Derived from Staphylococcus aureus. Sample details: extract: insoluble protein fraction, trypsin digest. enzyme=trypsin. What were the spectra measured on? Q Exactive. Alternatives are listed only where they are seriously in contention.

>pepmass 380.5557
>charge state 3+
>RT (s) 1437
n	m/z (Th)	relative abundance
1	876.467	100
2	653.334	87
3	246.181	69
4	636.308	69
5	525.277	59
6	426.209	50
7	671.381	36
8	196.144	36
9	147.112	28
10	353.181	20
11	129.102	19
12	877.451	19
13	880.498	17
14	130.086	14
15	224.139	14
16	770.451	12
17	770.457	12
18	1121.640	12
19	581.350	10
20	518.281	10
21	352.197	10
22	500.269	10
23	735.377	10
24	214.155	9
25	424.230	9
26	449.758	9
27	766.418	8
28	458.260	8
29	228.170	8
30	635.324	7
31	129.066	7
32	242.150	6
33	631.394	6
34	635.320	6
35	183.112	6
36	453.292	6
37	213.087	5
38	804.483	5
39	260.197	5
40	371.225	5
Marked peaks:
mz,ion
129.10,y1-H2O
130.09,y1-NH3
147.11,y1
213.09,internal PD
214.16,a2
224.14,b2-H2O
228.17,y2-H2O
242.15,b2
246.18,y2
352.20,b3-H2O
353.18,b3-NH3
426.21,internal GRPD
449.76,y8(2+)
458.26,y4
671.38,y6
770.45,y7
876.47,b8-H2O
877.45,b8-NH3
880.50,y8-H2O
Peptide: QIQVGRPDVK
Confidence in the match: 99%
Formula: C49H86N16O15; Backbone bonds with an ion: 6 of 9; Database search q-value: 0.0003